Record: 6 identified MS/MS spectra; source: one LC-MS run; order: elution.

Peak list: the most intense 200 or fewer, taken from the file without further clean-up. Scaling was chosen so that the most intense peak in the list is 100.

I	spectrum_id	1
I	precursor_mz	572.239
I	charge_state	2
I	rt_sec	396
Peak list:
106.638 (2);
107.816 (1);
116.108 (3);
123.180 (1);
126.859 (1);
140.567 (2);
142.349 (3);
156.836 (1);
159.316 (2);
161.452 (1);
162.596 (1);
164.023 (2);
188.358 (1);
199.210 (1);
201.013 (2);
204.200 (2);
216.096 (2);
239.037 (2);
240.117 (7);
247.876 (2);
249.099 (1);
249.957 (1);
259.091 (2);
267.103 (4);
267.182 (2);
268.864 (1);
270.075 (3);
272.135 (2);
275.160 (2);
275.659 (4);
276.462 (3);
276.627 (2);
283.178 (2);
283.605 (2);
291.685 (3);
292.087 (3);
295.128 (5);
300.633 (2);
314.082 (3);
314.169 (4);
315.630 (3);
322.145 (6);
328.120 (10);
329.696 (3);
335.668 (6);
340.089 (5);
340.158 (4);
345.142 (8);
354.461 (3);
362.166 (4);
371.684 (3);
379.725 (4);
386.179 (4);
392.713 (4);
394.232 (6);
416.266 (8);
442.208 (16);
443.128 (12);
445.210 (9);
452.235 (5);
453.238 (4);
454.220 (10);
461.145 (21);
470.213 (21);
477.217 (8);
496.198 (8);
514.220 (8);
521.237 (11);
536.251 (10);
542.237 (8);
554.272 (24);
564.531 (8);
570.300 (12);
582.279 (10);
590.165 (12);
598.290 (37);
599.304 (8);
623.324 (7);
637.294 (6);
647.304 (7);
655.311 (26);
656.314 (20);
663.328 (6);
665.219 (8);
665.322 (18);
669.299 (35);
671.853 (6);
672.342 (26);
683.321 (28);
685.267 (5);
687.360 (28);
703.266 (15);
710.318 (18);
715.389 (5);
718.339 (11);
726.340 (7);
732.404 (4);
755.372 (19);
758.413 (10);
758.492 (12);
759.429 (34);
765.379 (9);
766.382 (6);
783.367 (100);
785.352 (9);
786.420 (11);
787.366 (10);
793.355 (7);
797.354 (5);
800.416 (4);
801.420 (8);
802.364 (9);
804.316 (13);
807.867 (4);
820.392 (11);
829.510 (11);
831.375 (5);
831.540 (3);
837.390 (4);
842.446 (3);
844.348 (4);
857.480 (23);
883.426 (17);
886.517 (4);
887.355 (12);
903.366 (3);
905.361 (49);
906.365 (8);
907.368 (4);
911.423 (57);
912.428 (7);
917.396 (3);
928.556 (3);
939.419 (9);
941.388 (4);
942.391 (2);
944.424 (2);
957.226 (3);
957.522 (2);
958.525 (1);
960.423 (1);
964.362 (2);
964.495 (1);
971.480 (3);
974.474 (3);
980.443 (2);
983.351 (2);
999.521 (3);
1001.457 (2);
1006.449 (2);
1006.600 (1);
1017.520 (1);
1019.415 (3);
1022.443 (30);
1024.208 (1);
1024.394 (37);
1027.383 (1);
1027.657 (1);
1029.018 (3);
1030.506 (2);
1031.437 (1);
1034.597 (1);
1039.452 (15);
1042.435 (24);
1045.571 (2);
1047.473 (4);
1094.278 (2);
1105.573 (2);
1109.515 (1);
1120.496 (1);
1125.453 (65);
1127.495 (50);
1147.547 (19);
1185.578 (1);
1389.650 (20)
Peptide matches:
* THTTLEHSDC | 0.99
Assignments: 905.361 (y8+), 1024.394 (y9-H2O+), 1022.443 (b9+), 683.321 (b6+), 1042.435 (y9+), 461.145 (y4+), 665.322 (b6-H2O+), 703.266 (y6+), 804.316 (y7+), 443.128 (y4-H2O+), 887.355 (y8-H2O+), 820.392 (b7+), 454.220 (b8++), 445.210 (b8-H2O++), 906.365 (y8+ 13C), 322.145 (b3-H2O+), 685.267 (y6-H2O+), 907.368 (y8+ 13C2), 340.158 (b3+)

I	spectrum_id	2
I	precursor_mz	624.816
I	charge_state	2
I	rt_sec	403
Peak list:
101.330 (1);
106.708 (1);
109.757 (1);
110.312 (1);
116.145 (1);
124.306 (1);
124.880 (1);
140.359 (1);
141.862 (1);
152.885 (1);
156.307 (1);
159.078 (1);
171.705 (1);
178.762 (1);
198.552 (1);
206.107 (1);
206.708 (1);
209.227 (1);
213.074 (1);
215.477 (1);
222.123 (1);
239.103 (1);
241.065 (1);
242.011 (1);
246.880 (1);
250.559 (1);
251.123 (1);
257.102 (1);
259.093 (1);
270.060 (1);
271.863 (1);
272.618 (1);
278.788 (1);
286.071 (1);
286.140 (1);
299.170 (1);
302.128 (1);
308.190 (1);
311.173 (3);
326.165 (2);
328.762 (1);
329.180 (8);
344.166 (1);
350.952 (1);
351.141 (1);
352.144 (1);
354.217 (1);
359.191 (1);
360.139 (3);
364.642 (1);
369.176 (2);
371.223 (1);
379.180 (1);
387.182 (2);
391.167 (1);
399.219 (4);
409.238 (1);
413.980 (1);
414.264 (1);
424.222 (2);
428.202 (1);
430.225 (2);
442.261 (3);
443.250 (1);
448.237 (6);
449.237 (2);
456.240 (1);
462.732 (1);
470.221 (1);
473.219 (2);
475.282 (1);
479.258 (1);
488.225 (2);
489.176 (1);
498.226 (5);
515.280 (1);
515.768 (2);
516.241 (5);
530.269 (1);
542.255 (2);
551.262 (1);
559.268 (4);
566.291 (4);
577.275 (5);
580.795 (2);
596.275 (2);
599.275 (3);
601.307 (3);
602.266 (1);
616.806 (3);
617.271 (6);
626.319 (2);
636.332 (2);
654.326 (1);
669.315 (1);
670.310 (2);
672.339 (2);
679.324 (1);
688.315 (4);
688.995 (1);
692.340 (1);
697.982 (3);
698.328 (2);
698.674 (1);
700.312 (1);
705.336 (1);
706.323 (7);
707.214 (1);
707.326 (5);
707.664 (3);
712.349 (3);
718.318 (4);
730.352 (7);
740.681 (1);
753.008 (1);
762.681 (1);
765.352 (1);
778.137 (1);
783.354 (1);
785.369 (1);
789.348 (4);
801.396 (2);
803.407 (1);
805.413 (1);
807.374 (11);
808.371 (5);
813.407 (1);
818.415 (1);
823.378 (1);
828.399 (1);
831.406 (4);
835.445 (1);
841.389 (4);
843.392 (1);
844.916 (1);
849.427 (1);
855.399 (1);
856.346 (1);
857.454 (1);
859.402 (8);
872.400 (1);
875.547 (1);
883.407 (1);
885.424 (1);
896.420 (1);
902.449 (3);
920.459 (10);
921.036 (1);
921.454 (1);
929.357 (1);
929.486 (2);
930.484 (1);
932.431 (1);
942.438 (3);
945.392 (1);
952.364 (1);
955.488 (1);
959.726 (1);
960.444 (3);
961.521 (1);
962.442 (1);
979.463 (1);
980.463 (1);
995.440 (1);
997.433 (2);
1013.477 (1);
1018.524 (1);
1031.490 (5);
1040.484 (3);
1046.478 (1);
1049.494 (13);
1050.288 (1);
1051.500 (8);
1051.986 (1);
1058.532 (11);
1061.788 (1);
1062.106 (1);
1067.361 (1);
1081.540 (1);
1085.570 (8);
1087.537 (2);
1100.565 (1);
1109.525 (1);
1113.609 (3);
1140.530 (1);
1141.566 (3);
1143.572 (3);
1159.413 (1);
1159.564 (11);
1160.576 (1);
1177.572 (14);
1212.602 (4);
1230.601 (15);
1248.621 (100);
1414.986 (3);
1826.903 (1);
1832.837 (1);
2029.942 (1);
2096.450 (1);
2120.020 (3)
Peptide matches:
* AKELTEEKETA | 0.99
Assignments: 1248.621 (precursor+), 1177.572 (y10+), 1049.494 (y9+), 807.374 (y7+), 1159.564 (b10+), 1058.532 (b9+), 920.459 (y8+), 329.180 (b3+), 706.323 (y6+), 448.237 (y4+), 1031.490 (y9-H2O+), 577.275 (y5+), 707.326 (y6+ 13C), 808.371 (y7+ 13C), 516.241 (y9-H2O++), 688.315 (y6-H2O+), 789.348 (y7-H2O+), 559.268 (y5-H2O+), 442.261 (b4+), 902.449 (y8-H2O+), 311.173 (b3-H2O+), 360.139 (TEE internal), 1141.566 (b10-H2O+), 387.182 (EEK internal), 801.396 (b7+), 473.219 (ELTE internal), 369.176 (EEK-H2O internal), 430.225 (y4-H2O+), 929.486 (b8+), 449.237 (y4+ 13C), 921.454 (y8+ 13C), 302.128 (y3-H2O+), 1160.576 (b10+ 13C), 456.240 (b8-H2O++), 359.191 (KET internal), 930.484 (b8+ 13C)

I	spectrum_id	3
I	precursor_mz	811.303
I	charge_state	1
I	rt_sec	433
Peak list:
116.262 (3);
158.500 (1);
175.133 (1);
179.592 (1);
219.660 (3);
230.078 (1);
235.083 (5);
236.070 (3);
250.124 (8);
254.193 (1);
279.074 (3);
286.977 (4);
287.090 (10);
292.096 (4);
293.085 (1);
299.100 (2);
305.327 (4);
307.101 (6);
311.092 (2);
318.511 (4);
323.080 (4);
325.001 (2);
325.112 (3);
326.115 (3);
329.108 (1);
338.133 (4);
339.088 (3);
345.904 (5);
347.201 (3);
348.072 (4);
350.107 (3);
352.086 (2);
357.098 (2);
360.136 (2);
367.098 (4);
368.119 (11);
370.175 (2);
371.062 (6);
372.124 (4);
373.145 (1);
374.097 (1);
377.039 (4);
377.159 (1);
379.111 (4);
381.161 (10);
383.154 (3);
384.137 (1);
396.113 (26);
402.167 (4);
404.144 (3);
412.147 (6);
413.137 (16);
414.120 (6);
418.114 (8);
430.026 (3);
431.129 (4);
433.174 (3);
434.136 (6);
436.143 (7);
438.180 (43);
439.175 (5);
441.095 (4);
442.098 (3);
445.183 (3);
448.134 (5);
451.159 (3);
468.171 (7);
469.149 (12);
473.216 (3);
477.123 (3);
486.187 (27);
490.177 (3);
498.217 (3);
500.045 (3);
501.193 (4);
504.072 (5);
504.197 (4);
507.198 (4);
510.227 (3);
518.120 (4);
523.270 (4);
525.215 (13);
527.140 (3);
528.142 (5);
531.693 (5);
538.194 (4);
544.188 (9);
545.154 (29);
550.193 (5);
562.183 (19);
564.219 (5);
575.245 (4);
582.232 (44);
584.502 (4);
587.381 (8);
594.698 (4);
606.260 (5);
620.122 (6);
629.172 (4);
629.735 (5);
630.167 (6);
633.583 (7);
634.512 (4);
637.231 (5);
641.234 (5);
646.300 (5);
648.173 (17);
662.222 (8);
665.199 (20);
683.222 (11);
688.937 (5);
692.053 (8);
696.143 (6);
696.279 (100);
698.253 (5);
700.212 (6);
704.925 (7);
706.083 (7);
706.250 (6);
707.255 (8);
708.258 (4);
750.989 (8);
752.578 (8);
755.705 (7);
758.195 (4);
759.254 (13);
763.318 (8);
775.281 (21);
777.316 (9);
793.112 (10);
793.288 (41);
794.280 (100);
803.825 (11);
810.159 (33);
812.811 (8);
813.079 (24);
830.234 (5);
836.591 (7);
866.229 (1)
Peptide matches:
* DNGSGMCK | 0.98
Assignments: 794.280 (precursor-NH3+), 696.279 (y7+), 582.232 (y6+), 438.180 (y4+), 793.288 (precursor-H2O+), 545.154 (b6-NH3+), 665.199 (b7+), 562.183 (b6+), 648.173 (b7-NH3+), 413.137 (b5-H2O+), 525.215 (y5+), 381.161 (y3+), 544.188 (b6-H2O+), 250.124 (y2+), 414.120 (b5-NH3+), 564.219 (y6-H2O+), 379.111 (SGMC internal), 507.198 (y5-H2O+), 357.098 (b4-NH3+), 230.078 (b2+)

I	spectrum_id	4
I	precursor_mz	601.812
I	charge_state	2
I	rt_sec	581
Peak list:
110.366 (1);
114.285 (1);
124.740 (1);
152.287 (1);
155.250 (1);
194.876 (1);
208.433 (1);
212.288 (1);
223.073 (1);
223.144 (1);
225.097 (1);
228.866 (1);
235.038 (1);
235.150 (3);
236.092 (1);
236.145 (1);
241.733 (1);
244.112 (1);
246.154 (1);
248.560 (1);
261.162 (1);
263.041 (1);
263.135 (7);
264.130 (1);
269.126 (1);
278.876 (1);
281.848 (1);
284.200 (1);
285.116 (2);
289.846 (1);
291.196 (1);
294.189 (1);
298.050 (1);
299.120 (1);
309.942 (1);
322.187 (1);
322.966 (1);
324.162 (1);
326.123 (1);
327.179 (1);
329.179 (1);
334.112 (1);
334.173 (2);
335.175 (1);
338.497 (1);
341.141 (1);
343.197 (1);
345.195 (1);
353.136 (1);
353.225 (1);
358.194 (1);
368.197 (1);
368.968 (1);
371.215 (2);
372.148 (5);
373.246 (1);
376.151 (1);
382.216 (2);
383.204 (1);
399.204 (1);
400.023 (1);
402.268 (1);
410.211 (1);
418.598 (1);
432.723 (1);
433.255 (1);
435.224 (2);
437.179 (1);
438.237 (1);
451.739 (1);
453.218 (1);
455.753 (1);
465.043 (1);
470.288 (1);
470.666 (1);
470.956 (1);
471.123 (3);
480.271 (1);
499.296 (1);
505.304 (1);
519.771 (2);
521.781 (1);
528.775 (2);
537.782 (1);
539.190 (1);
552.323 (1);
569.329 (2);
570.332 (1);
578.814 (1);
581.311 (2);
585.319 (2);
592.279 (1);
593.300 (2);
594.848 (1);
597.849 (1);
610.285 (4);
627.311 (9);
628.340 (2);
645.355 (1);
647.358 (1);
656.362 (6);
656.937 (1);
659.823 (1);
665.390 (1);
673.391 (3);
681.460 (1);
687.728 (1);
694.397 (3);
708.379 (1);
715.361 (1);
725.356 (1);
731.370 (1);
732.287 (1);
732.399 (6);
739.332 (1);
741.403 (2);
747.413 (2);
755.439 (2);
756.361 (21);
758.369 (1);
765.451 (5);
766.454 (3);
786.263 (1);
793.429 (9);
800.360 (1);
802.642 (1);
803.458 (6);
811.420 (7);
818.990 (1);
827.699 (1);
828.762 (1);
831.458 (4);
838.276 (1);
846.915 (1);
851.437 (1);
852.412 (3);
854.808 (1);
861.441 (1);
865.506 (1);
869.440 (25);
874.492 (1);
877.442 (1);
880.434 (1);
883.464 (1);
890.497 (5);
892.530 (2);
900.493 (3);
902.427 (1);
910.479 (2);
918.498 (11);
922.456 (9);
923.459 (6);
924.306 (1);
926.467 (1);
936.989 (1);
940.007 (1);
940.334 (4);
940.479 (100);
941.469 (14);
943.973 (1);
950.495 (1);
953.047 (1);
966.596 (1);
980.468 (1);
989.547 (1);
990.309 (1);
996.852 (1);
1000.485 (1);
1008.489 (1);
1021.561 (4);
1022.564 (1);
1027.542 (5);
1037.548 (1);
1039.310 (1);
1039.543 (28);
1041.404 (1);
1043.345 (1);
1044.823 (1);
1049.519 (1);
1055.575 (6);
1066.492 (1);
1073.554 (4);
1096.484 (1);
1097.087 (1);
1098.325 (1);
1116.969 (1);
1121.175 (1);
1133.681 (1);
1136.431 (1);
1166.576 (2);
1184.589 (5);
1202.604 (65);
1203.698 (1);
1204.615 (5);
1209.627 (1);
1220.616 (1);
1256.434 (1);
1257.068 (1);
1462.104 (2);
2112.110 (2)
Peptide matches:
* YVALERVSHE | 0.99
Assignments: 940.479 (y8+), 1202.604 (precursor+), 1039.543 (y9+), 869.440 (y7+), 756.361 (y6+), 918.498 (b8+), 922.456 (y8-H2O+), 627.311 (y5+), 263.135 (b2+), 923.459 (y8-H2O+ 13C), 732.399 (b6+), 890.497 (a8+), 372.148 (y3+), 610.285 (y5-NH3+), 831.458 (b7+), 900.493 (b8-H2O+), 852.412 (y7-NH3+), 593.300 (precursor-NH3++), 285.116 (y2+), 334.173 (b3+), 435.224 (y7++), 519.771 (b9-NH3++), 739.332 (y6-NH3+), 851.437 (y7-H2O+), 715.361 (b6-NH3+), 335.175 (b3+ 13C), 225.097 (SH internal), 358.194 (b6-NH3++), 324.162 (VSH internal), 1037.548 (b9-H2O+)

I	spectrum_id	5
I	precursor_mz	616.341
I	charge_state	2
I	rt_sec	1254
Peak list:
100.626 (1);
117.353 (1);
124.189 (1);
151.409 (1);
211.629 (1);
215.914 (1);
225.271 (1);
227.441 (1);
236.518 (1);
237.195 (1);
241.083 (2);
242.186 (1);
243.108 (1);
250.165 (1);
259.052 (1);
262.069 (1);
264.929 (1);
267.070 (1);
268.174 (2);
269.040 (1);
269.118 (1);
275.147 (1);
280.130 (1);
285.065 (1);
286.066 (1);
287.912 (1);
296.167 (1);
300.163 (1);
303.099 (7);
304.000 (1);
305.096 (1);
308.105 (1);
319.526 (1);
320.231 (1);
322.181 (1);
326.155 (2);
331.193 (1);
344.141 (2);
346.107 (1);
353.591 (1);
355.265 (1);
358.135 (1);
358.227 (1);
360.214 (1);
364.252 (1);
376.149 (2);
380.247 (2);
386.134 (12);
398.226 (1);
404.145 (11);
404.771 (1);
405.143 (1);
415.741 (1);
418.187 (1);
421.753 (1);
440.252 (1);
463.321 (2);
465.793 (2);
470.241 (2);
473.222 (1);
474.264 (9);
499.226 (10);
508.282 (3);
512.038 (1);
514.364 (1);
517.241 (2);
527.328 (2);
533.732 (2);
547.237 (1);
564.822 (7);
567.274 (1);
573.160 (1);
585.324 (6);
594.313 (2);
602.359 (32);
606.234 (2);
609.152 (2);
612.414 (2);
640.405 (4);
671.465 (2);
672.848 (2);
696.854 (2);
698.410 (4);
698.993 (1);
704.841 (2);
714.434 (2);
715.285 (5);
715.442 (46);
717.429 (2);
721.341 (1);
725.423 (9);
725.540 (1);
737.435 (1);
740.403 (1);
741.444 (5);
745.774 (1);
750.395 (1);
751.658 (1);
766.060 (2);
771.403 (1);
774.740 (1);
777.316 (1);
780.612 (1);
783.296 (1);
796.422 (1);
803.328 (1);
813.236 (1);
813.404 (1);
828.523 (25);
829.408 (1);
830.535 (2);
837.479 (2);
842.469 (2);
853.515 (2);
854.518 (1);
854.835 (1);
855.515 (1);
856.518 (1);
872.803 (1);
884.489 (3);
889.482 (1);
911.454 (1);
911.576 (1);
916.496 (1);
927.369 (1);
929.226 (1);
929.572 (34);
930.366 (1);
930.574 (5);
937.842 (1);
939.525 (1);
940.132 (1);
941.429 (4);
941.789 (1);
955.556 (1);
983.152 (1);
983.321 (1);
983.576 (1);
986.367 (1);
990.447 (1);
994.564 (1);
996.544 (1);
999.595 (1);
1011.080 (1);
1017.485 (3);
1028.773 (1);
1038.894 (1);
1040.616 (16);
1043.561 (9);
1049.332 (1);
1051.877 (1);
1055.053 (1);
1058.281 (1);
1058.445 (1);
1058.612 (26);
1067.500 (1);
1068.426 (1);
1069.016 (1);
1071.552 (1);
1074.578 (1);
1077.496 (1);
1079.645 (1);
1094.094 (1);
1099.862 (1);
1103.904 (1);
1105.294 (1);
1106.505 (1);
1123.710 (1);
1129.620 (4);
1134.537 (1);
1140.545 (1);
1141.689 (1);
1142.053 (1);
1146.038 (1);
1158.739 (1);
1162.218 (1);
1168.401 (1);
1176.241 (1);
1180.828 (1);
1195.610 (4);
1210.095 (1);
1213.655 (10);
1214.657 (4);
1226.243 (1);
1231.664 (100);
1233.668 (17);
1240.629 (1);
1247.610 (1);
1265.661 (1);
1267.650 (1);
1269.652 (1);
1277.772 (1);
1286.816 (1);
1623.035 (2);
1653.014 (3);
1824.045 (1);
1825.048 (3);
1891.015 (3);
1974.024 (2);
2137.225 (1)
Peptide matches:
* [Acetyl]-METLLKRELG | 0.99
Assignments: 1231.664 (precursor+), 715.442 (y6+), 929.572 (y8+), 602.359 (y5+), 1058.612 (y9+), 828.523 (y7+), 386.134 (b3-H2O+), 404.145 (b3+), 474.264 (y4+), 303.099 (b2+), 930.574 (y8+ 13C), 698.410 (y6-NH3+), 527.328 (LKRE internal), 376.149 (a3+), 740.403 (b6-H2O+), 358.227 (y6++), 242.186 (LK internal), 355.265 (LLK internal)

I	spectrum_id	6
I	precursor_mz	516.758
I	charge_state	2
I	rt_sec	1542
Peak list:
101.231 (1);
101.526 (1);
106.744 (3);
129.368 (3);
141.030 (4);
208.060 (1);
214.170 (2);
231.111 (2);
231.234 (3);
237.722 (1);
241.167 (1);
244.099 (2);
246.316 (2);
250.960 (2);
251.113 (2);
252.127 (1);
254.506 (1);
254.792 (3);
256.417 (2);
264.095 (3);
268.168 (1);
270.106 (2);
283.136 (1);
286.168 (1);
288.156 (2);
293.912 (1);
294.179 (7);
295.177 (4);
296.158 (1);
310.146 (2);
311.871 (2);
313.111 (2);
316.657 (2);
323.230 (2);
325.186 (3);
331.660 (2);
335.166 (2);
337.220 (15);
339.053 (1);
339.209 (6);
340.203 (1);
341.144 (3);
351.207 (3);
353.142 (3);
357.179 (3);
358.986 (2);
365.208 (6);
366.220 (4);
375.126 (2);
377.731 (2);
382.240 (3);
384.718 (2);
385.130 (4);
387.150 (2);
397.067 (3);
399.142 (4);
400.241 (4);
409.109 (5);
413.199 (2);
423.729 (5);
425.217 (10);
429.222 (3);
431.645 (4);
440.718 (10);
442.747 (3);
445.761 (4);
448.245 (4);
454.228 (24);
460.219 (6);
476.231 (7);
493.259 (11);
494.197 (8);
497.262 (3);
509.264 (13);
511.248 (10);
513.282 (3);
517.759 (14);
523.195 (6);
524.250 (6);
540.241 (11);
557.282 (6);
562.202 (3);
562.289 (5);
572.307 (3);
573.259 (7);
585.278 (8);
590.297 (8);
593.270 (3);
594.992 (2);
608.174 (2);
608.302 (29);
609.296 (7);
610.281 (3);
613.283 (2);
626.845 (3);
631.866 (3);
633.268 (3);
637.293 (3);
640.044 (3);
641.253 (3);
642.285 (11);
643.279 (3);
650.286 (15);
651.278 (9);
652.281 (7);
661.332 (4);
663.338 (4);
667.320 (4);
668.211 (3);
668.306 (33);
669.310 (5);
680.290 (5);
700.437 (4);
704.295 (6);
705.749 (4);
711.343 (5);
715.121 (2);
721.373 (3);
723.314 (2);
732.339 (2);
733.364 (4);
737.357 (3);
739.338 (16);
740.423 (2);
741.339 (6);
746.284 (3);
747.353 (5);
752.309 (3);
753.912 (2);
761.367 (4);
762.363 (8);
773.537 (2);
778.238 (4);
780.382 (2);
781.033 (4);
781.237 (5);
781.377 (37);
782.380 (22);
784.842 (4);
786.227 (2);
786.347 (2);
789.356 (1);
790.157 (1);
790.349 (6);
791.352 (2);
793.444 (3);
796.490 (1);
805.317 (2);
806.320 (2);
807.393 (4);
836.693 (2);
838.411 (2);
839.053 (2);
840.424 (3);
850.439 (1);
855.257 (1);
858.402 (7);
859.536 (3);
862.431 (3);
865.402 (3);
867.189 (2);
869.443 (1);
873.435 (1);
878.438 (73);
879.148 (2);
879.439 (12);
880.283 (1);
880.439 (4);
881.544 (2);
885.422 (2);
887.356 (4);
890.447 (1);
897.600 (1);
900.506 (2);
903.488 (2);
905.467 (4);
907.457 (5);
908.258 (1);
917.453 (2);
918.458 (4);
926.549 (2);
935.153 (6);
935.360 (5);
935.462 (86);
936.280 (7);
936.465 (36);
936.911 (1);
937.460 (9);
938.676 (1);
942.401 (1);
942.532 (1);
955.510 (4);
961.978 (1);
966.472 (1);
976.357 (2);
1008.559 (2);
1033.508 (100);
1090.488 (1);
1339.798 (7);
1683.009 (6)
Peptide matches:
* PGPLQDMFK | 0.99
Assignments: 935.462 (y8+), 878.438 (y7+), 781.377 (y6+), 936.465 (y8+ 13C), 668.306 (y5+), 608.302 (b6+), 454.228 (PLQD internal), 782.380 (y6+ 13C), 739.338 (b7+), 650.286 (y5-H2O+), 879.439 (y7+ 13C), 540.241 (y4+), 425.217 (y3+), 937.460 (y8+ 13C2), 651.278 (y5-NH3+), 590.297 (b6-H2O+), 294.179 (y2+), 652.281 (y5-NH3+ 13C), 669.310 (y5+ 13C), 711.343 (a7+), 880.439 (y7+ 13C2), 917.453 (y8-H2O+)

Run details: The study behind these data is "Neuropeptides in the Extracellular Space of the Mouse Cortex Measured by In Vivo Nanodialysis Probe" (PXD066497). Source organism: Mus musculus. Neuropeptides in the extracellular space of mouse primary somatosensory cortex were sampled in vivo with a membrane-free silicon nanodialysis probe and analysed by LC-MS (DDA-PASEF discovery, PRM-PASEF targeted). Somatosensory cortex tissue extracts were analysed by DDA to build a spectral library and to compare peptides with local mRNA expression. Proteolytic digestion was not part of the sample preparation. Mass spectrometer: timsTOF Pro.